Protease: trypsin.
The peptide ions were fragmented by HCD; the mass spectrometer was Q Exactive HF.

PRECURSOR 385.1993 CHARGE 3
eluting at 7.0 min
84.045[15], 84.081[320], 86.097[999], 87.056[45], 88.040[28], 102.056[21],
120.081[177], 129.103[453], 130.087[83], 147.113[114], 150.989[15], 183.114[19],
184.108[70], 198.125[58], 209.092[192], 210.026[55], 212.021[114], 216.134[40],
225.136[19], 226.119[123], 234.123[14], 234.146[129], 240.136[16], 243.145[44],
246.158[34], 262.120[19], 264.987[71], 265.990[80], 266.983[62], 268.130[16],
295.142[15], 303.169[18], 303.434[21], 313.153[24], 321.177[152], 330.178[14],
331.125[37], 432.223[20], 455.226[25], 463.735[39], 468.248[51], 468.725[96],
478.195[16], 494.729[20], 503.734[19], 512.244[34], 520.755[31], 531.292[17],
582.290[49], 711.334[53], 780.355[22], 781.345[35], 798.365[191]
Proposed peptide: INKSENFSSK [very strong]
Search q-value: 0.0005
Neutral mass: 1152.576 Da
Peak annotations: y1 (147.11) | y2 (234.15) | y3 (321.18) | y4 (468.25) | y5 (582.29) | y6 (711.33) | y7 (798.37) | y8 2+ (463.74) | y9 2+ (520.76) | y1-H2O (129.10) | y1-NH3 (130.09) | y2-H2O (216.13) | y3-H2O (303.17) | y7-H2O (780.36) | y7-NH3 (781.35) | y8-NH3 2+ (455.23) | y9-NH3 2+ (512.24) | int NF-CO (234.12) | int NK (243.15) | int NF (262.12) | int NKS (330.18) | int SEN (331.13) | int SENF (478.20) | immonium E-H2O (84.05) | immonium K-NH3 (84.08) | immonium L/I (86.10) | immonium N (87.06) | immonium E (102.06) | immonium F (120.08)